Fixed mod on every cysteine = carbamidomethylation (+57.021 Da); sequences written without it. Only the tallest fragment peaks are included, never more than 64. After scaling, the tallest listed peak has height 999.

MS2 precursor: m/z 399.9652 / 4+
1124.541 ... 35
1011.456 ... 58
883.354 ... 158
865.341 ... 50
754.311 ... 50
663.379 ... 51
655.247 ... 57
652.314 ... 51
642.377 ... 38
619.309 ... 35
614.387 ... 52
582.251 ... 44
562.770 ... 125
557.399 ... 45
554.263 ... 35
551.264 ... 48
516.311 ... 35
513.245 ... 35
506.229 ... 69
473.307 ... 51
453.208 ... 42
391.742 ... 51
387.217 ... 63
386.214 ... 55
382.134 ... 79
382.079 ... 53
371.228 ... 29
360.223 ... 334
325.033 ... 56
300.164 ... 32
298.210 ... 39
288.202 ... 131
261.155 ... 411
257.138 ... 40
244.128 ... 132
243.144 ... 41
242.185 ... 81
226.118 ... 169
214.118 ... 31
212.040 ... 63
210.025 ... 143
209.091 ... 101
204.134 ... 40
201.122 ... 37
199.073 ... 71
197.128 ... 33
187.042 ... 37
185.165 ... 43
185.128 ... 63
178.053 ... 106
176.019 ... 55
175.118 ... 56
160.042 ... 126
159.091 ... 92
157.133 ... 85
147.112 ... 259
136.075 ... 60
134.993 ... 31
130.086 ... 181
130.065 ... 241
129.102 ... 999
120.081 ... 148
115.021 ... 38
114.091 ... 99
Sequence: IKEVSHEWDLVNK
Estimated confidence: firm, 99%
PTMs: none | Molecular formula: C72H113N19O22 | Calculated mass: 1595.8308 Da | Mass error: +0.6 ppm | Backbone bonds with an ion: 6 of 12 | Order not fixed by the main ion series: I1-K2, V4-D9
Peaks accounted for: 129.102: y1-H2O+ | 130.086: y1-NH3+ | 147.112: y1+ | 159.091: imm W | 242.185: b2+ | 243.144: y2-H2O+ | 244.128: y2-NH3+ | 261.155: y2+ | 360.223: y3+ | 371.228: b3+ | 453.208: internal EVSH | 473.307: y4+ | 554.263: b9-NH3++ | 562.770: b9++ | 619.309: b10++ | 1124.541: b9+

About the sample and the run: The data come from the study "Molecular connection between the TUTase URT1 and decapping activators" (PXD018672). Sample: Arabidopsis thaliana. Arabidopsis plants expressing tagged URT1 or a mutant form (m1URT1) were used for immunoprecipitation with formaldehyde crosslinking, followed by LC-MS/MS to find URT1 interacting proteins. Tagged-URT1 pull-downs were compared with control pull-downs from Col-0 or GFP-only plants. Anti-myc or anti-GFP magnetic bead IP from flower extracts, formaldehyde crosslinking in some; trypsin digestion; nanoLC-MS/MS on Q Exactive+ or TripleTOF 5600; spectral count quantification. Protein digestion was performed with trypsin.